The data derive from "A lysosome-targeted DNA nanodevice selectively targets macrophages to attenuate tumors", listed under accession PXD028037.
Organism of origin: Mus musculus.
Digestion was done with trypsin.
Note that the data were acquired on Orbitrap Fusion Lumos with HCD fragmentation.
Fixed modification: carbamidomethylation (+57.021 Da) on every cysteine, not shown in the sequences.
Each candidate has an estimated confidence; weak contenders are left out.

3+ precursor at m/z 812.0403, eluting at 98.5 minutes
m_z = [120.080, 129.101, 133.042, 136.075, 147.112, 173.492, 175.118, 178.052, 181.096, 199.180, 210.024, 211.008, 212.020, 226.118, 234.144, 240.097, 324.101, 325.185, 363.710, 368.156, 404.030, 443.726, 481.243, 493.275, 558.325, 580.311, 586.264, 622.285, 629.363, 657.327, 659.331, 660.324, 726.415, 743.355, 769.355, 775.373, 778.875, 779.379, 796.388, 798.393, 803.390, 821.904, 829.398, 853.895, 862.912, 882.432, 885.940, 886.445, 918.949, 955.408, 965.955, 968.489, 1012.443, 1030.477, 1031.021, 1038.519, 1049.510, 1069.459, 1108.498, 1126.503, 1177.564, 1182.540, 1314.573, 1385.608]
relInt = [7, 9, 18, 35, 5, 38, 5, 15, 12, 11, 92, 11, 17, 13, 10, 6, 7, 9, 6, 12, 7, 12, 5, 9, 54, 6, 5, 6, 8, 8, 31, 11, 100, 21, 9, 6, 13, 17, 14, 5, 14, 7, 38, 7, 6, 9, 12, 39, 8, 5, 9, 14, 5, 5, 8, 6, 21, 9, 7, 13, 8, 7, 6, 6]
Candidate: LLDGDEGPNTGGMGAYCPAPQVSK (prob. 99%)
Formula: C102H160N28O37S2
Precursor error: +2.1 ppm
Share of listed intensity explained: 41%
Cleavages seen: 10 of 23
Protein match: Trifunctional purine biosynthetic protein adenosine-3 (Gart, Q64737)
Protein positions: 221-244
Species: Mus musculus
Measured neutral mass: 2433.099 Da
Residues the ladder does not order: L1-G12, P20-V22
Peak labels:
* 129.10 = y1-H2O
* 133.04 = imm. C(cam)
* 136.08 = imm. Y
* 147.11 = y1
* 199.18 = a2
* 234.14 = y2
* 325.19 = int(PQV)
* 363.71 = y7^2
* 443.73 = y8^2
* 493.28 = int(PAPQV)
* 558.33 = y5
* 580.31 = int(PAPQVS)
* 629.36 = y6
* 726.42 = y7
* 886.45 = y8
* 1049.51 = y9
* 1108.50 = b12-H2O
* 1126.50 = b12
* 1177.56 = y11
* 1314.57 = b14
* 1385.61 = b15